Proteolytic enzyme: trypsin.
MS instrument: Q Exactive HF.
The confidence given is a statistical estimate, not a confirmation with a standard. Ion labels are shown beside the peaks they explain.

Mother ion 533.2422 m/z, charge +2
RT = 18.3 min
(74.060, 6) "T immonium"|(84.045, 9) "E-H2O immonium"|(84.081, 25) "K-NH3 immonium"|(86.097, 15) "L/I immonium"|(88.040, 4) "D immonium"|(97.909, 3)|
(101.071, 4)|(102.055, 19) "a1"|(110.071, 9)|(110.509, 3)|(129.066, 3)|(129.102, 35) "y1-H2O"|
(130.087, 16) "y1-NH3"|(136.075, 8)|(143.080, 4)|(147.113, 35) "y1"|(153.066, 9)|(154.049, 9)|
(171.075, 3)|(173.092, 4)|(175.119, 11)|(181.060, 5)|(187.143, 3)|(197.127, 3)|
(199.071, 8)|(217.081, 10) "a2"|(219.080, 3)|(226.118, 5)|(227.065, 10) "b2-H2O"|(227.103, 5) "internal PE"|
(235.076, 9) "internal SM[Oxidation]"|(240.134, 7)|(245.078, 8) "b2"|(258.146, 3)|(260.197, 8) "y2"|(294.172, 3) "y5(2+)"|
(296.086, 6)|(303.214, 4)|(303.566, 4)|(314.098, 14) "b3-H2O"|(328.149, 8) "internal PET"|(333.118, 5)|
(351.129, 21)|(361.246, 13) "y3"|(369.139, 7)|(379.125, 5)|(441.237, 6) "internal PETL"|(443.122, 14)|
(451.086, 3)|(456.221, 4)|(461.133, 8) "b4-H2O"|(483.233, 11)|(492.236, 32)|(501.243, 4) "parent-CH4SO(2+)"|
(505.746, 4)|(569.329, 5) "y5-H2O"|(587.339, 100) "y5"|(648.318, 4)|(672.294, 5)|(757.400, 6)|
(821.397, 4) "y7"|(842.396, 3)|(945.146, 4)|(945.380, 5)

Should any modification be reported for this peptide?
Yes, record oxidation on M4.

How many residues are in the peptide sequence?
It has 9 residues.

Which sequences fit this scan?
{"EDSM[Oxidation]PETLK": 0.99}

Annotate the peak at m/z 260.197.
The ion observed at m/z 260.197 is y2. It represents the last 2 residues (LK), charge 1+.

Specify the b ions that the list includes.
b2.

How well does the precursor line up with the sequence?
m/z (calc) = 533.2421; error = +0.2 ppm.